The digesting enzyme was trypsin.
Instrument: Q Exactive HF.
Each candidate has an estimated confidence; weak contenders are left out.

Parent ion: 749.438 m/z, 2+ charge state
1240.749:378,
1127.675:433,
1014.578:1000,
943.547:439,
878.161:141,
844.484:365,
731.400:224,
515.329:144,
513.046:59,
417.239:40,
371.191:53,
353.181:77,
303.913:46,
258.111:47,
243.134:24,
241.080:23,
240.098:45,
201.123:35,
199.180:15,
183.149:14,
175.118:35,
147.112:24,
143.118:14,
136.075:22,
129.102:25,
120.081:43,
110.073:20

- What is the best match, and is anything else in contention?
  QELIAVLTDLVQR (confident, 99%)

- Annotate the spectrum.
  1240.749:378 y11,
1127.675:433 y10,
1014.578:1000 y9,
943.547:439 y8,
878.161:141 ?,
844.484:365 y7,
731.400:224 y6,
515.329:144 y4,
513.046:59 ?,
417.239:40 ?,
371.191:53 b3,
353.181:77 b3-H2O,
303.913:46 ?,
258.111:47 b2,
243.134:24 EL internal,
241.080:23 b2-NH3,
240.098:45 b2-H2O,
201.123:35 ?,
199.180:15 ?,
183.149:14 ?,
175.118:35 y1,
147.112:24 ?,
143.118:14 ?,
136.075:22 ?,
129.102:25 ?,
120.081:43 ?,
110.073:20 ?